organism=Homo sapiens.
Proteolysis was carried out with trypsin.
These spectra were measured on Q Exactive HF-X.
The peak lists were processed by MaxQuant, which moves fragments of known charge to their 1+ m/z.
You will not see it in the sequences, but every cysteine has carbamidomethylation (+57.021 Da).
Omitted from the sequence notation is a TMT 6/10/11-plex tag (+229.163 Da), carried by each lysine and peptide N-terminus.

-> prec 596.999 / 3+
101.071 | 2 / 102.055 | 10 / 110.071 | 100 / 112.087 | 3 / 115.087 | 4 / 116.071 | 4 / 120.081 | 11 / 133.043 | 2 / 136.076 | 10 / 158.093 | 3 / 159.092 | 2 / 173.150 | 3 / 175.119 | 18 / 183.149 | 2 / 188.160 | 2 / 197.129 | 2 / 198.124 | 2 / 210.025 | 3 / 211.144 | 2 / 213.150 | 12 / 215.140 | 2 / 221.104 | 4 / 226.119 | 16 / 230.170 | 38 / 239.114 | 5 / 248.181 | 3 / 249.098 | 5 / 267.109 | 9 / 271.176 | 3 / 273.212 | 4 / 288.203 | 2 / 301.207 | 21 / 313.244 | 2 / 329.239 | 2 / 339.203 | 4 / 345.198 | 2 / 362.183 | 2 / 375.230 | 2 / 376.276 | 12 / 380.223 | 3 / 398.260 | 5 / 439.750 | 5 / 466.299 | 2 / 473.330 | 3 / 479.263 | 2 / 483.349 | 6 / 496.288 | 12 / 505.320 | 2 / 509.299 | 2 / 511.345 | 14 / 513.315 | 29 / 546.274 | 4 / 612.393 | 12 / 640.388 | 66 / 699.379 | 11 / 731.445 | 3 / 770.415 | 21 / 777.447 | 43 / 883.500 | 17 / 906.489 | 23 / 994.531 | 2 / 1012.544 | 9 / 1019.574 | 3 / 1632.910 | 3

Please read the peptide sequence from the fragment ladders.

Charge 3+ and m/z 596.999 put the neutral mass of the precursor at 1787.975 Da.

y series, C-terminal residue first, counted from water plus a proton (19.018):
y1 175.119: +156.101 = R
y2 288.203: +113.084 = L/I
y4 513.315: +225.112 = a gap that may be P + Q (this step gives no order)
y? 699.379: +186.064 = a gap that may be W, or A + D, or E + G (this step gives no order)
y? 770.415: +71.036 = A
y? 883.500: +113.085 = L/I
y? 1012.544: +129.044 = E
Taking the last y ion from MH+ leaves 776.44 = residues left unassigned

b series | from N-terminus | start H+ (1.007):
b1 301.207: +300.200 = A with the terminal +229.16
b2 398.260: +97.053 = P
b3 511.345: +113.085 = L/I
b4 640.388: +129.043 = E
b5 777.447: +137.059 = H
b6 906.489: +129.042 = E
b7 1019.574: +113.085 = L/I

So far the sequence reads APLEHELA<gap 186.064><gap 225.112>LR, with masses in place of the unread parts. L is written for L/I.

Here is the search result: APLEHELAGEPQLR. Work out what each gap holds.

186.064: GE, 186.064 by calculation
225.112: PQ, 225.111 by calculation
Total: 1787.973 Da calculated, 1787.975 Da from the precursor.

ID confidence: firm
Fragment annotation: 110.07 -> Imm-H, 640.39 -> b4, 777.45 -> b5, 230.17 -> tag ion, 513.32 -> y4, 906.49 -> b6, 770.42 -> y7, 301.21 -> b1, 175.12 -> y1, 883.50 -> y8, 226.12 -> internal PQ, 511.35 -> b3, 612.39 -> a4, 496.29 -> y4-NH3, 699.38 -> y6, 102.06 -> Imm-E, 1012.54 -> y9, 267.11 -> internal EH, 483.35 -> a3, 249.10 -> internal EH-H2O, 239.11 -> internal EH-CO, 398.26 -> b2, 273.21 -> a1, 339.20 -> internal PQL, 158.09 -> y1-NH3, 1019.57 -> b7, 112.09 -> Imm-R-NH3, 271.18 -> y2-NH3, 380.22 -> b5-H2O²⁺, 994.53 -> y9-H2O, 101.07 -> Imm-Q, 183.15 -> internal PL-CO, 211.14 -> internal PL, 198.12 -> internal PQ-CO, 288.20 -> y2